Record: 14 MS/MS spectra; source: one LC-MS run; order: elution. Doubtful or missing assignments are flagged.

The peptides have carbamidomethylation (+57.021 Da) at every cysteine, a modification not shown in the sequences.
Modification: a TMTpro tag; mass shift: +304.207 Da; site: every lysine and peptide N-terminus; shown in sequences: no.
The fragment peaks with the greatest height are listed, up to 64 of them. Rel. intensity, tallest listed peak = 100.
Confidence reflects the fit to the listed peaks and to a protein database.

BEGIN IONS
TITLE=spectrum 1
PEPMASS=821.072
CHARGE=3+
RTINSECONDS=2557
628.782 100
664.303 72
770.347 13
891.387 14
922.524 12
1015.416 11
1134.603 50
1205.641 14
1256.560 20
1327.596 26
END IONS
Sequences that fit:
* SQY[+79.9663]HDLQAPDNQQTK 0.90
Explained peaks: {"628.782": "b_7²⁺", "664.303": "b_8²⁺", "770.347": "b_10²⁺", "891.387": "b_12²⁺", "922.524": "y_5", "1015.416": "b_5", "1134.603": "y_7", "1205.641": "y_8", "1256.560": "b_7", "1327.596": "b_8"}

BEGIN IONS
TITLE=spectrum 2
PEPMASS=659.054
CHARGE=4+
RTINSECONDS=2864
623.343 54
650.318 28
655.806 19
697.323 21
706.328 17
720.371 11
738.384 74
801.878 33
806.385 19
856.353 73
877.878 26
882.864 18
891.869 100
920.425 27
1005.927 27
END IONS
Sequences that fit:
* ANHSSHQEDTY[+79.9663]GALDFTLSR 0.90
Explained peaks: {"623.343": "y_5", "655.806": "b_9²⁺", "697.323": "b_10-H2O²⁺", "706.328": "b_10²⁺", "720.371": "y_6-H2O", "738.384": "y_6", "856.353": "b_12²⁺", "882.864": "b_13-H2O²⁺", "891.869": "b_13²⁺", "1005.927": "b_15²⁺"}

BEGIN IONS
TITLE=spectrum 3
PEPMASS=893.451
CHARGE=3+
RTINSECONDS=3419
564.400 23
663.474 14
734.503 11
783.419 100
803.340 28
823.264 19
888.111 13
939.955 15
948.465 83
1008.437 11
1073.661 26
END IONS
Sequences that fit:
* TYVDPHTY[+79.9663]EDPNQAVLK 0.90
Explained peaks: {"564.400": "y_2", "663.474": "y_3", "734.503": "y_4", "783.419": "b_4", "803.340": "b_10²⁺", "823.264": "internal PHTY[+79.9663]ED", "939.955": "y_13-NH3²⁺", "948.465": "y_13²⁺", "1008.437": "b_14²⁺", "1073.661": "y_7"}

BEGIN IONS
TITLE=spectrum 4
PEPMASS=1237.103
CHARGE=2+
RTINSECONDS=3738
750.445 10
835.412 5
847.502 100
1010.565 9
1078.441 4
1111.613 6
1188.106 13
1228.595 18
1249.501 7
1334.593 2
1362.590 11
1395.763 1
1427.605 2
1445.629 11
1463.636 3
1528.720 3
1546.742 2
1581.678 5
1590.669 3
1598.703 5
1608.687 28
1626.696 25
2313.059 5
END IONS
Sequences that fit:
* GQESEY[+79.9663]GNITYPPAMK 0.90
Explained peaks: {"750.445": "y_4", "835.412": "b_5", "847.502": "y_5", "1010.565": "y_6", "1078.441": "b_6", "1111.613": "y_7", "1188.106": "precursor-H3PO4²⁺", "1228.595": "precursor-NH3²⁺", "1249.501": "b_8", "1334.593": "a_9", "1362.590": "b_9", "1395.763": "y_10", "1445.629": "b_10-H2O", "1463.636": "b_10", "1598.703": "a_11", "1608.687": "b_11-H2O", "1626.696": "b_11"}

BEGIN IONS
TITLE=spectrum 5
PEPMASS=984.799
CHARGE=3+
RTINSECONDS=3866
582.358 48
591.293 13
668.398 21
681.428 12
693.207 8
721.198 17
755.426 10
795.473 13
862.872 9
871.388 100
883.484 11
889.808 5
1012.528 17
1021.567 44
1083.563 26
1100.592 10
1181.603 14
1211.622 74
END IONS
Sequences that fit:
* TVYSQEAQPYGY[+79.9663]CPENVMK 0.55
* TVYSQEAQPY[+79.9663]GYCPENVMK 0.45
Localization is not certain.
Explained peaks for the leading candidate: {"582.358": "y_2", "668.398": "b_3", "681.428": "y_3", "755.426": "b_4", "795.473": "y_4", "862.872": "y_11-NH3²⁺", "871.388": "y_11²⁺", "883.484": "b_5", "1012.528": "b_6", "1021.567": "y_6", "1083.563": "b_7", "1181.603": "y_7", "1211.622": "b_8"}

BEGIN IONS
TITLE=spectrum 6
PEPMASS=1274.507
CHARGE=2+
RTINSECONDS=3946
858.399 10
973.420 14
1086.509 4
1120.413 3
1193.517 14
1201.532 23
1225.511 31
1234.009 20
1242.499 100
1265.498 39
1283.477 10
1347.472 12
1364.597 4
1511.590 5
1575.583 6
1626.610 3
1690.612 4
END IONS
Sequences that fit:
* SMGYDDLDYGM[+15.9949]MSDY[+79.9663]GTAR 0.75
* SMGYDDLDY[+79.9663]GM[+15.9949]MSDYGTAR 0.10
* another sequence or form 0.15
Localization is not certain.
Explained peaks for the leading candidate: {"858.399": "b_5", "973.420": "b_6", "1086.509": "b_7", "1120.413": "y_10-CH4SO", "1201.532": "b_8", "1225.511": "precursor-H3PO4²⁺", "1242.499": "precursor-CH4SO²⁺", "1265.498": "precursor-H2O²⁺", "1283.477": "y_11-CH4SO", "1347.472": "y_11", "1364.597": "b_9", "1511.590": "y_13-CH4SO", "1575.583": "y_13", "1626.610": "y_14-CH4SO", "1690.612": "y_14"}

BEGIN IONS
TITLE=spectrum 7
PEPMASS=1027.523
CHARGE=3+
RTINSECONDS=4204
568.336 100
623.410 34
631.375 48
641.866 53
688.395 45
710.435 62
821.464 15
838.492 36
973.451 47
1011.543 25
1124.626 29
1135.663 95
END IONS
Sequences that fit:
* TPQGPPEIY[+79.9663]SDTQFPSLQSTAK 0.70
* TPQGPPEIYS[+79.9663]DTQFPSLQSTAK 0.10
* TPQGPPEIYSDT[+79.9663]QFPSLQSTAK 0.05
Localization is not certain.
Explained peaks for the leading candidate: {"568.336": "y_8²⁺", "623.410": "y_3", "631.375": "b_3", "641.866": "y_9²⁺", "688.395": "b_4", "710.435": "y_4", "821.464": "y_5-NH3", "838.492": "y_5", "1011.543": "b_7", "1124.626": "b_8", "1135.663": "y_8"}

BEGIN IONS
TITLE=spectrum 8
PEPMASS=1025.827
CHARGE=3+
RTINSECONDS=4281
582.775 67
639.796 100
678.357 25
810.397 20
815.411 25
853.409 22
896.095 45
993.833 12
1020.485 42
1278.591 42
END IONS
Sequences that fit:
* MQNHGYENPTY[+79.9663]KYLEQMQI 0.30
* MQNHGYENPTYKY[+79.9663]LEQMQI 0.30
* another sequence or form 0.40
Localization is not certain.
Explained peaks for the leading candidate: {"582.775": "b_7²⁺", "639.796": "b_8²⁺", "678.357": "b_3", "815.411": "b_4", "1278.591": "b_8"}

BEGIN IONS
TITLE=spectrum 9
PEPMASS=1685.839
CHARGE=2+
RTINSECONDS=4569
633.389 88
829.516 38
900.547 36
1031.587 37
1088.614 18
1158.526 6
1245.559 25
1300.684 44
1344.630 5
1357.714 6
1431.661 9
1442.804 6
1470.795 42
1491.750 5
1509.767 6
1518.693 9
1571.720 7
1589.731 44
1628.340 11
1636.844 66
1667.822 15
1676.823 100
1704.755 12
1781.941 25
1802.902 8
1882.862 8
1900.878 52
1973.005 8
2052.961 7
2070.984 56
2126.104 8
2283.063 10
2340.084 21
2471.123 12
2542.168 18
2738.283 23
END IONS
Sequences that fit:
* TVQPVAMGPDGLPVDASSVSNNY[+79.9663]IQTLGR 0.99
Explained peaks: {"633.389": "b_3", "829.516": "b_5", "900.547": "b_6", "1031.587": "b_7", "1088.614": "b_8", "1158.526": "y_9", "1245.559": "y_10", "1300.684": "b_10", "1344.630": "y_11", "1357.714": "b_11", "1431.661": "y_12", "1442.804": "a_12", "1470.795": "b_12", "1518.693": "y_13", "1571.720": "y_14-H2O", "1589.731": "y_14", "1636.844": "precursor-H3PO4²⁺", "1676.823": "precursor-H2O²⁺", "1704.755": "y_15", "1781.941": "b_15", "1882.862": "y_17-H2O", "1900.878": "y_17", "2052.961": "y_19-H2O", "2070.984": "y_19", "2126.104": "b_19", "2283.063": "y_21", "2340.084": "y_22", "2471.123": "y_23", "2542.168": "y_24", "2738.283": "y_26"}

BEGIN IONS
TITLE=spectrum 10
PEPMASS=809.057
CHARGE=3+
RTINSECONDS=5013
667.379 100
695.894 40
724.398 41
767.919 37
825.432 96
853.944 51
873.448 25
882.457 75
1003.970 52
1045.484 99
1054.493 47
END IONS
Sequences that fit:
* KGNFFMGGSDGGY[+79.9663]TIW 0.90
Explained peaks: {"667.379": "b_6²⁺", "695.894": "b_7²⁺", "724.398": "b_8²⁺", "767.919": "b_9²⁺", "825.432": "b_10²⁺", "853.944": "b_11²⁺", "873.448": "b_12-H2O²⁺", "882.457": "b_12²⁺", "1003.970": "b_13²⁺", "1045.484": "b_14-H2O²⁺", "1054.493": "b_14²⁺"}

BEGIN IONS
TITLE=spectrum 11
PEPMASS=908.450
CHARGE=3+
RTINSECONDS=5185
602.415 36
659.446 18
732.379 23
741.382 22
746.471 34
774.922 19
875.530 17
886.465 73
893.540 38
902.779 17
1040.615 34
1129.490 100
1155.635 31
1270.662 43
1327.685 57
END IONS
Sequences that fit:
* LALGSFFDDGPGIY[+79.9663]TSCSK 0.98
Explained peaks: {"602.415": "b_3", "659.446": "b_4", "746.471": "b_5", "875.530": "b_6-H2O", "886.465": "y_5", "893.540": "b_6", "902.779": "precursor-NH3³⁺", "1040.615": "b_7", "1129.490": "y_6", "1155.635": "b_8", "1270.662": "b_9", "1327.685": "b_10"}

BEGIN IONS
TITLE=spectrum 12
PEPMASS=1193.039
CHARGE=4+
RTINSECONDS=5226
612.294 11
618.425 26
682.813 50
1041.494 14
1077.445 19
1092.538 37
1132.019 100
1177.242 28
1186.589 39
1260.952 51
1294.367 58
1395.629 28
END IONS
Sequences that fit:
* SLLEDDDMGDLVDAEEY[+79.9663]LVPQQGFFCPDPAPGAGGMVHHR 0.60
* another sequence or form 0.40
Explained peaks: {"1092.538": "b_7", "1132.019": "y_21²⁺", "1186.589": "y_12", "1395.629": "b_10"}

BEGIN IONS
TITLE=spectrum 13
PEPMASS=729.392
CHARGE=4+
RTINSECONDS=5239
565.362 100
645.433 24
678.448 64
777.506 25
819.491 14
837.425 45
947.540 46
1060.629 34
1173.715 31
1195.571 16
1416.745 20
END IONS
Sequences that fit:
* LINSSQLLY[+79.9663]QEYSDVVLNK 0.90
* LINSSQLLYQEY[+79.9663]SDVVLNK 0.05
Localization is not certain.
Explained peaks for the leading candidate: {"565.362": "y_2", "645.433": "b_3", "678.448": "y_3", "777.506": "y_4", "819.491": "b_5", "947.540": "b_6", "1060.629": "b_7", "1173.715": "b_8", "1416.745": "b_9"}

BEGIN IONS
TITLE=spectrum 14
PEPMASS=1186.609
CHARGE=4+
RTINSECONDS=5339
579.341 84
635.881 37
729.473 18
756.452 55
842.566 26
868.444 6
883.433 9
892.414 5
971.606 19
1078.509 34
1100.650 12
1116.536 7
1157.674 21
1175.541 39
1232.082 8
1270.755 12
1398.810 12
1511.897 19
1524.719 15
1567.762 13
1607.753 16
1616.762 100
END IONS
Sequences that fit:
* IIPTLEEGLQLPSPTATSQLPLESDAVECLNYQHY[+79.9663]K 0.65
* IIPTLEEGLQLPSPTATSQLPLESDAVECLNY[+79.9663]QHYK 0.25
Localization is not certain.
Explained peaks for the leading candidate: {"842.566": "b_5", "971.606": "b_6", "1100.650": "b_7", "1157.674": "b_8", "1175.541": "y_16²⁺", "1232.082": "y_17²⁺", "1270.755": "b_9", "1398.810": "b_10", "1511.897": "b_11", "1524.719": "y_23²⁺", "1607.753": "y_25-H2O²⁺", "1616.762": "y_25²⁺"}

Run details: The biological material was derived from Homo sapiens. Sample details: strain: Cuto28 (ROS1 fusion lung adenocarcinoma cell line); material: cells. The proteins were cleaved with trypsin. Acquisition was done on Q Exactive.